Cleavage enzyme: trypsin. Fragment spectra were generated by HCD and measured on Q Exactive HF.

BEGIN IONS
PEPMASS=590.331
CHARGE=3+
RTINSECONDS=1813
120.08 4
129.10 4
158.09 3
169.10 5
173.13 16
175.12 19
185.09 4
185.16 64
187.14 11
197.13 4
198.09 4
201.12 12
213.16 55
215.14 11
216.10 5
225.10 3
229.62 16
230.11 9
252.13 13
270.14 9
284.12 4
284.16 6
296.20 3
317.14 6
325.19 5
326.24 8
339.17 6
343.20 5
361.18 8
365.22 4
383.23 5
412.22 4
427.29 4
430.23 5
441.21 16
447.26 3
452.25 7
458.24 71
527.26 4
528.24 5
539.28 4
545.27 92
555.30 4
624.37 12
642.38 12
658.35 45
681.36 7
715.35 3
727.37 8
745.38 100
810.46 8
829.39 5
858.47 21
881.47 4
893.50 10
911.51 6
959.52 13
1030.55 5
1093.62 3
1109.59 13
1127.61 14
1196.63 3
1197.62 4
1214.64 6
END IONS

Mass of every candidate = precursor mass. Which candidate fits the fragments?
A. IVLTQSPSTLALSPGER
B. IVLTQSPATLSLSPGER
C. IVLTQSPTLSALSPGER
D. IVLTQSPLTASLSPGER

Final answer: B, IVLTQSPATLSLSPGER.

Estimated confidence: very high
Ion assignments: [(745.38, "y7"), (545.27, "y5"), (458.24, "y4"), (185.16, "a2"), (213.16, "b2"), (658.35, "y6"), (858.47, "y8"), (175.12, "y1"), (441.21, "y4-NH3"), (173.13, "int LS-CO"), (229.62, "y4^2"), (1127.61, "y11"), (1109.59, "y11-H2O"), (959.52, "y9"), (252.13, "int PAT-H2O"), (642.38, "b6"), (624.37, "b6-H2O"), (201.12, "int LS"), (215.14, "int LT"), (187.14, "int LT-CO"), (893.50, "b9-H2O"), (230.11, "int TQ"), (270.14, "int PAT"), (810.46, "b8"), (727.37, "y7-H2O"), (361.18, "y3"), (326.24, "b3"), (1214.64, "y12"), (317.14, "int TQS"), (911.51, "b9"), (430.23, "int LTQS"), (325.19, "int LTQ-H2O"), (383.23, "int PATL"), (216.10, "int QS"), (343.20, "int LTQ"), (528.24, "y5-NH3"), (169.10, "int PA"), (1030.55, "y10"), (555.30, "y11-H2O^2"), (198.09, "int QS-H2O"), (527.26, "y5-H2O"), (185.09, "int SP"), (197.13, "int LT-H2O"), (284.12, "int PGE"), (427.29, "b4"), (1197.62, "y12-H2O M+1"), (1196.63, "y12-H2O"), (158.09, "y1-NH3"), (1093.62, "b11-H2O")]